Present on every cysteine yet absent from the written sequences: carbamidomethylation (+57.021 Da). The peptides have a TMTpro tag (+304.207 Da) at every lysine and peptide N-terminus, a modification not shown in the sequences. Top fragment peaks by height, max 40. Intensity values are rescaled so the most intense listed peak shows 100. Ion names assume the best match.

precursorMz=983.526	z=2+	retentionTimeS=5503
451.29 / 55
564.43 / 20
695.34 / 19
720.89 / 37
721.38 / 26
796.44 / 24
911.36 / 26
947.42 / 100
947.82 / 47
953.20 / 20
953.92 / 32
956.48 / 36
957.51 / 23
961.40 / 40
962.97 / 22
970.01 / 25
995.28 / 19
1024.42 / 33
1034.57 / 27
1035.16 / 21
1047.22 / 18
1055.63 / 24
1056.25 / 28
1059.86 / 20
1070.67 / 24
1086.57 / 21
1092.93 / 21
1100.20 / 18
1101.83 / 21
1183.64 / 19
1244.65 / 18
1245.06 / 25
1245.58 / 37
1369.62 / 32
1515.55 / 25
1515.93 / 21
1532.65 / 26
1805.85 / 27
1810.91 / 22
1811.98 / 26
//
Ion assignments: 451.29 (y1 +K), 564.43 (y2 +L), 695.34 (y3 +M), 796.44 (y4 +T), 956.48 (y5 +C), 1055.63 (y6 +V), 1183.64 (y7 +Q), 1369.62 (y8 +W), 1532.65 (y9 +Y), 911.36 (b4), 1515.55 (b9), 957.51 (y5 isotope)
Ranked matches:
1. EYWQVCTMLK (confidence 99%)
PTMs: only the fixed ones; Molecular formula: C77[13C]14H142N16[15N]4O23S2; Theoretical neutral mass: 1965.0349 Da; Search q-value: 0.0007; Measured neutral mass: 1965.037 Da; Order taken from the database: none

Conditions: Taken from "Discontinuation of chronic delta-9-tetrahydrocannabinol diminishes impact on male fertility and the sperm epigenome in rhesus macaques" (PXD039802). Source organism: Macaca mulatta. Protein cleavage by trypsin. Measured on Orbitrap Fusion. Expect fragment mass errors of up to 0.5 m/z.